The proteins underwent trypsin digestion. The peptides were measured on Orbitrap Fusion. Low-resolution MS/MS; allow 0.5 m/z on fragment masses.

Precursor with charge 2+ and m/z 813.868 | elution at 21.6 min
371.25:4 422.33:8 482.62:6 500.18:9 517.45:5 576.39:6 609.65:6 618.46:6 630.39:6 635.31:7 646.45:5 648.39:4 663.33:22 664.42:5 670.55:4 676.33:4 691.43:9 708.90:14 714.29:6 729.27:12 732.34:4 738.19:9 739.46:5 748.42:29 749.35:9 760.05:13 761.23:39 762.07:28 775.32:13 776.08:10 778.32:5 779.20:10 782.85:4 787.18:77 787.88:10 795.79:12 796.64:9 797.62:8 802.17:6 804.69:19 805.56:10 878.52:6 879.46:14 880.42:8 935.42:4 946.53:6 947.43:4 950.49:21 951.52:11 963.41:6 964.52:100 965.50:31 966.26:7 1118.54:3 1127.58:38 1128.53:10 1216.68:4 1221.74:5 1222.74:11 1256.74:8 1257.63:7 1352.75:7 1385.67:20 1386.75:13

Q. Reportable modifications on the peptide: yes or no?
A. The answer is no.

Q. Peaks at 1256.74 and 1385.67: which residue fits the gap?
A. Subtraction gives 128.93, which matches the residue mass of glutamate (E) (129.04).

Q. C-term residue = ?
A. That is lysine (K).

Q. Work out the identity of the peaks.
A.
- y_9, 964.52
- y_10, 1127.58
- y_9 isotope, 965.50
- y_13-H2O(2+), 748.42
- b_5, 663.33
- y_12, 1385.67
- y_12 isotope, 1386.75
- y_10 isotope, 1128.53
- b_4, 500.18
- y_11, 1256.74
- y_11 isotope, 1257.63
- b_12, 1352.75
- a_5, 635.31
- b_5-NH3, 646.45
- b_3, 371.25
- a_6, 732.34
- b_10, 1118.54

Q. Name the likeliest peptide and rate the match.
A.
- LQEEYPEGGDAYQK [0.99]

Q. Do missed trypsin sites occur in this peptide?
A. It has none.